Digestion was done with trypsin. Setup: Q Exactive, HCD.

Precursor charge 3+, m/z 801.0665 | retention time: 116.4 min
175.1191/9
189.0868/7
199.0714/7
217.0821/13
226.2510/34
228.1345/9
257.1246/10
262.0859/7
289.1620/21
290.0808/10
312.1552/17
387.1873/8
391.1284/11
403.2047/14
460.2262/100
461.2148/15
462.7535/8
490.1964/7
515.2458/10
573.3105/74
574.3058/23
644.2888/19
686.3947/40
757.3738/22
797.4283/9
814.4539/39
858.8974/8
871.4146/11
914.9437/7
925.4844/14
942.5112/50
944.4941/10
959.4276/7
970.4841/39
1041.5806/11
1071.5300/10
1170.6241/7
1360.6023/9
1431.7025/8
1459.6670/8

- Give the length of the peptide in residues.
  Peptide length = 21 residues.

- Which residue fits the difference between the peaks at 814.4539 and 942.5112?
  The step is 128.0573; glutamine (Q) has residue mass 128.0586 and matches it.

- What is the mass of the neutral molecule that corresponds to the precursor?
  The calculation (m/z − 1.00728) × 3 returns 2400.178 Da.

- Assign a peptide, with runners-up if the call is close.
  DTLGQEINVTC(cam)EVQQLLGNNR [very strong]

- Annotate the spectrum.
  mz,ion
460.2262,y4
573.3105,y5
942.5112,y8
686.3947,y6
814.4539,y7
970.4841,b9
757.3738,b7
289.1620,y2
644.2888,b6
312.1552,b3-H2O
925.4844,y8-NH3
403.2047,y3
217.0821,b2
391.1284,int(TC(cam)E)
871.4146,b8
1041.5806,y9
1071.5300,b10
515.2458,b5
290.0808,int(C(cam)E)
257.1246,int(QQ)
1360.6023,b12
228.1345,int(IN)
797.4283,y7-NH3
175.1191,y1
1431.7025,y12
1459.6670,b13
387.1873,b4
1170.6241,y10
189.0868,a2
490.1964,int(VTC(cam)E)
262.0859,int(TC(cam))
199.0714,b2-H2O

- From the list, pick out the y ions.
  y1, y2, y3, y4, y5, y6, y7, y8, y9, y10 and y12.

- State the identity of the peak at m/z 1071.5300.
  The peak at m/z 1071.5300 is assigned to b10, which represents the first 10 residues (DTLGQEINVT), charge 1+.